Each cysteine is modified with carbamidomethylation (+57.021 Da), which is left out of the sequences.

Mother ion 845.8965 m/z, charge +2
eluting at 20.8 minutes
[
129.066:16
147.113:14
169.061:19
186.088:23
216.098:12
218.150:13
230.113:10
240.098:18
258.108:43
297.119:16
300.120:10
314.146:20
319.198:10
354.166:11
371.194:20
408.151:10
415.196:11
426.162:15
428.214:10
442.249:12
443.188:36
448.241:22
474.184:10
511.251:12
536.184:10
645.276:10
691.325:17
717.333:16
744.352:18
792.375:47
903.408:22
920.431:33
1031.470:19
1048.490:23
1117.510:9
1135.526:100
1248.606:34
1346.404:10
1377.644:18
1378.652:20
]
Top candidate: GQQELSQQTNEETAK
Confidence: 99%
PTMs: none; Elemental formula: C67H111N21O30; Precursor error: -1.3 ppm; Matched intensity: 84%; Bond coverage: 12 of 14; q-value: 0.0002; Protein match: Cingulin like 1 (CGNL1, A0A671YK15)
Assignments:
- 147.113: y1
- 169.061: b2-NH3
- 186.088: b2
- 216.098: SQ internal
- 218.150: y2
- 230.113: QT internal
- 240.098: QE-H2O internal
- 258.108: QE internal
- 297.119: b3-NH3
- 314.146: b3
- 319.198: y3
- 371.194: QEL internal
- 415.196: a4
- 426.162: b4-NH3
- 443.188: b4
- 448.241: y4
- 474.184: TNEE internal
- 691.325: y6
- 744.352: y13-H2O 2+
- 792.375: y7
- 903.408: y8-NH3
- 920.431: y8
- 1031.470: y9-NH3
- 1048.490: y9
- 1117.510: y10-H2O
- 1135.526: y10
- 1248.606: y11
- 1377.644: y12
- 1378.652: y12 isotope

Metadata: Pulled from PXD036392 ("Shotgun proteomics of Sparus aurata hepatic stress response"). Derived from Sparus aurata. Sample conditions: material: liver; trial: net handling; time: 45 days. The digestion used trypsin. Measured on Q Exactive.